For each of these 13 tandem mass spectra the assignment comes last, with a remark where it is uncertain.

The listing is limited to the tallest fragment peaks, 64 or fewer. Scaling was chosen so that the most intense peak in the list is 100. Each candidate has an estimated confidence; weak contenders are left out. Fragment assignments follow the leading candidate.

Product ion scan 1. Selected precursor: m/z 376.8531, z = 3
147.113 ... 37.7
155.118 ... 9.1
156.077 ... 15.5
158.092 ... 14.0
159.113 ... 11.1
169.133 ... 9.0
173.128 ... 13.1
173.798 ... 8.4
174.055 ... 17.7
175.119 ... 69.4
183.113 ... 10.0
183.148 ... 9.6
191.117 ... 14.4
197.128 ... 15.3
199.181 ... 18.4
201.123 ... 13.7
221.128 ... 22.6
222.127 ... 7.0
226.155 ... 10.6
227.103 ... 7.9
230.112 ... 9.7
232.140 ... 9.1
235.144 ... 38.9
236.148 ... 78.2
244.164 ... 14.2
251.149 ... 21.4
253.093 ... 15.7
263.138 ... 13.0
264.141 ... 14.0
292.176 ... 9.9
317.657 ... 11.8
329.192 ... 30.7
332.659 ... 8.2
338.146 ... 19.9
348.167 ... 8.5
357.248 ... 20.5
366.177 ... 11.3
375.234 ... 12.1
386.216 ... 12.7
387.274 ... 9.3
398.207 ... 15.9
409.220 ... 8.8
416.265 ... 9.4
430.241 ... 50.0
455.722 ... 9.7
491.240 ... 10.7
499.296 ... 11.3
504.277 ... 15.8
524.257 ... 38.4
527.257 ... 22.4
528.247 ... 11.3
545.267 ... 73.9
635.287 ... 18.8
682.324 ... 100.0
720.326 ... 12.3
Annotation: y1 +R (175.12); y2 +G (232.14); y3 +P (329.19); y4 +T (430.24); y5 +D (545.27); y6 +H (682.32); y7++ +L (398.21); y8++ +D (455.72); y9++ +A (491.24); y1-NH3 (158.09); y5-H2O (527.26); y6-H2O++ (332.66); a2 (191.12); int. DLH (366.18)
Shortlist:
#1 FADLHDTPGR | 99%
Bonds covered: 9 of 9
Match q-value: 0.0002
Termini: one end was not made by the enzyme

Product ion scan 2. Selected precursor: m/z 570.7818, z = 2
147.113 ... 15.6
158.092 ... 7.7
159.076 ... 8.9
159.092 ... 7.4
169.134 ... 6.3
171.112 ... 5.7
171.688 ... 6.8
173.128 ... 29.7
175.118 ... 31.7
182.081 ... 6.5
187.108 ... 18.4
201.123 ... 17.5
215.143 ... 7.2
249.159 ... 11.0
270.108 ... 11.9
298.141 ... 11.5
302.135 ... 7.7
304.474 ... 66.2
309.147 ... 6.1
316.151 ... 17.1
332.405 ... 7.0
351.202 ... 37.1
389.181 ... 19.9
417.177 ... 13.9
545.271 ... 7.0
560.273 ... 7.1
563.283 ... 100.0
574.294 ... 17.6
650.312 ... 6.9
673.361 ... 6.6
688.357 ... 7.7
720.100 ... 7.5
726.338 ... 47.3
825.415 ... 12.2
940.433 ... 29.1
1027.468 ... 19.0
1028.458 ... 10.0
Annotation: y1 +K (147.11); y3 +GF (351.20); y5 +PD (563.28); y6 +Y (726.34); y7 +V (825.42); y8 +D (940.43); y9 +S (1027.47); b2 +LS (201.12); b3 +D (316.15); y5-H2O (545.27); b3-H2O (298.14); b5-H2O (560.27); a2 (173.13); int. PDG (270.11); int. SDV (302.14); int. PDGF (417.18)
Shortlist:
#1 LSDVYPDGFK | 99%
Bonds covered: 7 of 9
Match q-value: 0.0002
Termini: one end was not made by the enzyme

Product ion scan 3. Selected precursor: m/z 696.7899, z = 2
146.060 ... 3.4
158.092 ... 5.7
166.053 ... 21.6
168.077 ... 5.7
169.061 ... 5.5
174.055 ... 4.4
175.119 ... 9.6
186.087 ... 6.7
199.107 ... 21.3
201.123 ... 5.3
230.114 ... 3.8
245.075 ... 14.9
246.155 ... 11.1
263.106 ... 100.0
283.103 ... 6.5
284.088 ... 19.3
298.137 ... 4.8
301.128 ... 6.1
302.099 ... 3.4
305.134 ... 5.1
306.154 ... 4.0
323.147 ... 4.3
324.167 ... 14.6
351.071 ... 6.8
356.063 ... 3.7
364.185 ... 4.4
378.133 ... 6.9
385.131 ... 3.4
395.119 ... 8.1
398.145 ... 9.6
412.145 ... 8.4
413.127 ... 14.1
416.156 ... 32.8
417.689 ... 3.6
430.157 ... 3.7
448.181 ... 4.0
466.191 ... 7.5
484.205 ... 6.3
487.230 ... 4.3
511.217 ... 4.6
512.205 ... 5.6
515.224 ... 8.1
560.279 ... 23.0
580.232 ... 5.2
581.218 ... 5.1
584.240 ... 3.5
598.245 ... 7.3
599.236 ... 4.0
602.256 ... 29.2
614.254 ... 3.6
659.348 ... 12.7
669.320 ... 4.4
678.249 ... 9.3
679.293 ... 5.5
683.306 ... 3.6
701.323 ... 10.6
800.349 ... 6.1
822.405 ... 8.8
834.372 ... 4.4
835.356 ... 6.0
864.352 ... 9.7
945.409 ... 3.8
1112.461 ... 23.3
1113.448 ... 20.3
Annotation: y1 +M[Oxidation] (166.05); y2 +P (263.11); y3 +D (378.13); y5 +HY (678.25); y7 +SV (864.35); b2 +QG (186.09); b4 +DE (430.16); y2-CH4SO (199.11); y5-CH4SO (614.25); y8-H2O (945.41); b2-H2O (168.08); b2-NH3 (169.06); b3-H2O (283.10); b3-NH3 (284.09); b4-H2O (412.15); b4-NH3 (413.13); b5-H2O (511.22); b6-H2O (598.25); b6-NH3 (599.24); b8-H2O (834.37); b8-NH3 (835.36); b8-H2O++ (417.69); b10-H2O (1112.46); b10-NH3 (1113.45); a2 (158.09); int. DE (245.08); int. HY (301.13); int. GDE (302.10); int. SVH-H2O (306.15); int. SVH (324.17); int. HYD (416.16); int. SVHY (487.23); int. VHYD (515.22)
Shortlist:
#1 QGDEVSVHYDPM[Oxidation] | 99%
Bonds covered: 7 of 11
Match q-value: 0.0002
Termini: one end was not made by the enzyme

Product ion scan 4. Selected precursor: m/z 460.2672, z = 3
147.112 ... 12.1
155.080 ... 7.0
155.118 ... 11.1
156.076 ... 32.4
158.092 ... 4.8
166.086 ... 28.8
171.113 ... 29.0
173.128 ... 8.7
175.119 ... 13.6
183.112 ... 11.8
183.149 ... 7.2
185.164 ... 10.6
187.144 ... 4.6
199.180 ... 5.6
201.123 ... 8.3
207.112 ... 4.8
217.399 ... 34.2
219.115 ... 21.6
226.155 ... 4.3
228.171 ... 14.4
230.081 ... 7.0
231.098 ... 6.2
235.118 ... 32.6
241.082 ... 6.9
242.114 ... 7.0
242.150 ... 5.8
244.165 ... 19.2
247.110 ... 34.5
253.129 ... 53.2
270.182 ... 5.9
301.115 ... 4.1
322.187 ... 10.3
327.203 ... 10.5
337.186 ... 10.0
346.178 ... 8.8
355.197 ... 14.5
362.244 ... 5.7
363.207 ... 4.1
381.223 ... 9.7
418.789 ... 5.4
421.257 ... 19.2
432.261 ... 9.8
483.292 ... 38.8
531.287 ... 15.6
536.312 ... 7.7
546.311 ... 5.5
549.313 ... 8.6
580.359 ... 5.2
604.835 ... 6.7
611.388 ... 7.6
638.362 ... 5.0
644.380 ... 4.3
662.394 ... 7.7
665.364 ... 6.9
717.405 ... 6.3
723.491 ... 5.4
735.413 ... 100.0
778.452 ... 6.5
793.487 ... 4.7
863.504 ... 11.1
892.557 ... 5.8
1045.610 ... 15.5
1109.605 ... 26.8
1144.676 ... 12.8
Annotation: y1 +H (156.08); y2 +P (253.13); y3 +K (381.22); y6 +GSI (638.36); y7 +P (735.41); y8 +K (863.50); y8++ (432.26); y10 +M[Oxidation]V (1109.61); y11++ +V (604.84); b2 +GL (171.11); b3 +V (270.18); b6 +M[Oxidation]VK (644.38); y2-H2O (235.12); y7-H2O (717.41); y10-CH4SO (1045.61); y10-H2O++ (546.31); y11-CH4SO (1144.68); int. PGS (242.11); int. VM[Oxidation]V (346.18); int. PGSI (355.20); int. PGSIK (483.29)
Shortlist:
#1 GLVM[Oxidation]VKPGSIKPH | 99%
Bonds covered: 8 of 12
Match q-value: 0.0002
Termini: one end was not made by the enzyme

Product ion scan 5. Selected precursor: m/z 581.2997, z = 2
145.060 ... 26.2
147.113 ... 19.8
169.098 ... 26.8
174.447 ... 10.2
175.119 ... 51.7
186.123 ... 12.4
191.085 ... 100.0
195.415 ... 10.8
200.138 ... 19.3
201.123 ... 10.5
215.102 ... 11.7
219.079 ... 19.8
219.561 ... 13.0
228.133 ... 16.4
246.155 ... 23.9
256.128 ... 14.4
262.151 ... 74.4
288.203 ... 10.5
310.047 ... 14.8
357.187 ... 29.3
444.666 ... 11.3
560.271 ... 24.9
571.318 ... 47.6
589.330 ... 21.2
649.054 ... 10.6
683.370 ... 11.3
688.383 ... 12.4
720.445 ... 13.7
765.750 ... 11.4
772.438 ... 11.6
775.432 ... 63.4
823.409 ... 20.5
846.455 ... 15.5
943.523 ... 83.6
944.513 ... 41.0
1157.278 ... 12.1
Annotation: y1 +R (175.12); y2 +S (262.15); y5 +LVD (589.33); y7 +SV (775.43); y9 +PA (943.52); b2 +M[Oxidation]A (219.08); y5-H2O (571.32); a2 (191.09); int. AP (169.10); int. VD (215.10); int. PAS (256.13)
Shortlist:
#1 M[Oxidation]APASVLVDSR | 99%
Bonds covered: 5 of 10
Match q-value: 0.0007
Termini: one end was not made by the enzyme

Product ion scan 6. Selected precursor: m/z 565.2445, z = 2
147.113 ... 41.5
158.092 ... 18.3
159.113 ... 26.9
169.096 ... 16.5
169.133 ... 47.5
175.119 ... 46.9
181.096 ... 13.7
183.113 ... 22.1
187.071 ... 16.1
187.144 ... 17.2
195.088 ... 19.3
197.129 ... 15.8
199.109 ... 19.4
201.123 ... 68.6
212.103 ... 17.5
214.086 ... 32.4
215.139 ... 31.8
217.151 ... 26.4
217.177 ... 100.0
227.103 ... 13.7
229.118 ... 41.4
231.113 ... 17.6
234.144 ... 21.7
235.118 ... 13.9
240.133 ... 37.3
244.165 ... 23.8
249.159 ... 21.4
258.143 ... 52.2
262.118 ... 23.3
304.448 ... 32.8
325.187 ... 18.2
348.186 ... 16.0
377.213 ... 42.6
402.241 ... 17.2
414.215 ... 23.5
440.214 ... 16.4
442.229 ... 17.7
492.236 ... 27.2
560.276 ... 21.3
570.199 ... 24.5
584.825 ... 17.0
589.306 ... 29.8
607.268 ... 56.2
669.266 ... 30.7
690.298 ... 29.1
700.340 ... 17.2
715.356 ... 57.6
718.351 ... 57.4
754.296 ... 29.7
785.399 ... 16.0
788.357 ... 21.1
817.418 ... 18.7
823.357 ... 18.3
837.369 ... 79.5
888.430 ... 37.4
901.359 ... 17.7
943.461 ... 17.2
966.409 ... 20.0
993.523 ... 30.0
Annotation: none
Shortlist: unidentified

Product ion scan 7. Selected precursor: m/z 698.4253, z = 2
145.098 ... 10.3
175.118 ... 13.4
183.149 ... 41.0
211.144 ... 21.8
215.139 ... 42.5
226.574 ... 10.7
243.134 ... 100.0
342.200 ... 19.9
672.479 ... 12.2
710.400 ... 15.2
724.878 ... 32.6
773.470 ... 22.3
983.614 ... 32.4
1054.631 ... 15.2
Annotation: none
Shortlist: not identified

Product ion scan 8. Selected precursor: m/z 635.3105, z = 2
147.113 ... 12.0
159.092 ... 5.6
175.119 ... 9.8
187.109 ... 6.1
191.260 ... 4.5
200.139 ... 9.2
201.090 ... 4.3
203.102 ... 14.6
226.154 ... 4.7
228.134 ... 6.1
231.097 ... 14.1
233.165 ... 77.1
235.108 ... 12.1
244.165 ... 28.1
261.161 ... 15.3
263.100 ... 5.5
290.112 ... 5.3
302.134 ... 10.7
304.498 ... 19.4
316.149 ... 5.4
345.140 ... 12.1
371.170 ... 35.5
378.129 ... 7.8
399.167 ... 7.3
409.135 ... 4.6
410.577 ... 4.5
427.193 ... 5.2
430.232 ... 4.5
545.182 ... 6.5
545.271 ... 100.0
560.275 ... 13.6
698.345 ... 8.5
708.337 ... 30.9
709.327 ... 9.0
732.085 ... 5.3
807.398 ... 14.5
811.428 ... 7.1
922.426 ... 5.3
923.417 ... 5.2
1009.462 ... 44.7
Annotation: y1 +K (147.11); y5 (545.27); y6 +Y (708.34); y7 +V (807.40); y8 +D (922.43); y9 +S (1009.46); b2 +FL (261.16); a2 (233.17); int. SDV (302.13); int. LSD (316.15); int. PD[Dehydrated]GF (399.17)
Shortlist:
#1 FLSDVYPD[Dehydrated]GFK | 85%
#2 another sequence or form | 15%
Bonds covered: 6 of 10
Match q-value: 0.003

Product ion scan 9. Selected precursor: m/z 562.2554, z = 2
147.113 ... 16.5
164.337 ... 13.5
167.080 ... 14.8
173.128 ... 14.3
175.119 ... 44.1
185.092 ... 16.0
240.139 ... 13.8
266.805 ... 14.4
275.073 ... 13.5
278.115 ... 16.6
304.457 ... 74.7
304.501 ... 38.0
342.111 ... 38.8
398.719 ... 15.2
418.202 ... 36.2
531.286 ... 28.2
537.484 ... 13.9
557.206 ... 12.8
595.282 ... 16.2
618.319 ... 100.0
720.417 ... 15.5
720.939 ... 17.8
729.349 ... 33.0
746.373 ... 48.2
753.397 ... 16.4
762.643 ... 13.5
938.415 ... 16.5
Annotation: none
Shortlist: no confident match

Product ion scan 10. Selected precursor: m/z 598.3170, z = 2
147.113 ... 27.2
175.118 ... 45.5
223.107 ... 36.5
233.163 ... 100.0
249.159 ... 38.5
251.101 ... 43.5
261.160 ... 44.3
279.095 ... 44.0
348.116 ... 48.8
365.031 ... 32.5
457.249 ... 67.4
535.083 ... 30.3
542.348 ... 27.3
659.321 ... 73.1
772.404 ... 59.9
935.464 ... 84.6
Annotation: y1 +R (175.12); y4 +PNA (457.25); y5 +W[Oxidation] (659.32); y6 +I (772.40); y7 +Y (935.46); b2 +FL (261.16); a2 (233.16)
Shortlist:
#1 FLYIW[Oxidation]PNAR | 75%
#2 another sequence or form | 25%

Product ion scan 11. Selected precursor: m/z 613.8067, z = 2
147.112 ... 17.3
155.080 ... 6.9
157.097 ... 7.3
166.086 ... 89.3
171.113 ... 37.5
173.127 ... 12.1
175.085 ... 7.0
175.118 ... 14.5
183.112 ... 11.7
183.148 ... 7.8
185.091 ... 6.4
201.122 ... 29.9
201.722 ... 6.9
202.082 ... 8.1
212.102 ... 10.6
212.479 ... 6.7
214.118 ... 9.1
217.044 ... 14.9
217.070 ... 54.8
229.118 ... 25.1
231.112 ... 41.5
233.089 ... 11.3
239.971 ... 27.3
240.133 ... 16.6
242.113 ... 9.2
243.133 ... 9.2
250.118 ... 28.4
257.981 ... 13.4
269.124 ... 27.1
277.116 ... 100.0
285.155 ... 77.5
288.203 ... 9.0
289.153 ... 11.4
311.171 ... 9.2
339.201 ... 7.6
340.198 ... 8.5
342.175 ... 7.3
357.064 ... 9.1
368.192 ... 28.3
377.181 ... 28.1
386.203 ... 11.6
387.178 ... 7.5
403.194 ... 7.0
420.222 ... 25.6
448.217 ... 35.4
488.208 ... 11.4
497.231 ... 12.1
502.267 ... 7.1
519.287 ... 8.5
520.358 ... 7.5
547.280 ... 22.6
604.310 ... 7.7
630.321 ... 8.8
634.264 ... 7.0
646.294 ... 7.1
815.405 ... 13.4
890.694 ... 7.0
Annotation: y1 +F (166.09); b2 +AV (171.11); b3 +N (285.16); b4 +Y (448.22); b5 +V (547.28); b6 +G (604.31); y2-H2O (277.12); b9-H2O (815.41); a4 (420.22); int. VNY (377.18)
Shortlist:
#1 AVNYVGAGTVEF | 99%
Bonds covered: 6 of 11
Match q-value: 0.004
Termini: one end was not made by the enzyme

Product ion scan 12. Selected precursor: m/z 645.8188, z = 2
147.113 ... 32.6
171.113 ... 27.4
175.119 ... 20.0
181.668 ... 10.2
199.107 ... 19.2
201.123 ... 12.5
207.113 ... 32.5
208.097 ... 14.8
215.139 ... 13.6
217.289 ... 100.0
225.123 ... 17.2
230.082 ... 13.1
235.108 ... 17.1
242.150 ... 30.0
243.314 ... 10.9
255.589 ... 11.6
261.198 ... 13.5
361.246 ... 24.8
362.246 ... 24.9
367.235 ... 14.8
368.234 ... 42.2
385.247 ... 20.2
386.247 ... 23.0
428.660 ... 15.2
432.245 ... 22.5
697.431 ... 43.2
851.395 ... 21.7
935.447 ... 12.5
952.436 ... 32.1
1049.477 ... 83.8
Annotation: y1 +K (147.11); y4 +LGD (432.25); y7 +W[Trp->Kynurenin]ND (851.40); y8 +T (952.44); y9 +P (1049.48); b2 +LQ (242.15); b2-NH3 (225.12)
Shortlist:
#1 LQPTW[Trp->Kynurenin]NDLGDK | 85%
#2 another sequence or form | 15%
Bonds covered: 5 of 10
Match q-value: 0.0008

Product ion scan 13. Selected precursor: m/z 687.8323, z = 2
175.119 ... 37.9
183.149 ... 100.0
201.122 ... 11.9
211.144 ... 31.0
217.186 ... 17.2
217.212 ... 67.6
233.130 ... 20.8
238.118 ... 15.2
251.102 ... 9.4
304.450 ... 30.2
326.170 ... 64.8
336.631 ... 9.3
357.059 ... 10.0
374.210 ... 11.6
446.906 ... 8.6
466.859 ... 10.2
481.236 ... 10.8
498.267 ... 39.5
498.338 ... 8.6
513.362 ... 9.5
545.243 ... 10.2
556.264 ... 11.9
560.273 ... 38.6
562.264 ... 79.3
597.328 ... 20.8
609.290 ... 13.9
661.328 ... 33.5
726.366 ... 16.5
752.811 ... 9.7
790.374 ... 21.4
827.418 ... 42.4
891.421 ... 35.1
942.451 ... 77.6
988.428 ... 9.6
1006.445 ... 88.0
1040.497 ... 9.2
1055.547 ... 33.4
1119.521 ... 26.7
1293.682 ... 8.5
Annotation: y1 +R (175.12); y4 +PM[Oxidation]E[Methyl] (562.26); y5 +V (661.33); y6 +E (790.37); y7 +T (891.42); y8 +D (1006.45); y9 +L (1119.52); y9++ (560.27); y4-CH4SO (498.27); y4-NH3 (545.24); y7-CH4SO (827.42); y8-CH4SO (942.45); y8-H2O (988.43); b3-H2O (238.12); int. PLD (326.17)
Shortlist:
#1 GTPLDTEVPM[Oxidation]E[Methyl]R | 85%
#2 another sequence or form | 15%
Bonds covered: 7 of 11
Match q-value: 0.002

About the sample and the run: Taxonomy: Homo sapiens. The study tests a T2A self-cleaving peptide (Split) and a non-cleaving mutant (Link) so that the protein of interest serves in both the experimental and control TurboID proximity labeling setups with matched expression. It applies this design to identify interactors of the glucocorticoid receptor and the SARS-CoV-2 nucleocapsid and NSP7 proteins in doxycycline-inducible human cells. Protease used: trypsin. Data acquired on Q Exactive HF. Where isotope peaks gave a fragment's charge, it was converted to its singly charged m/z.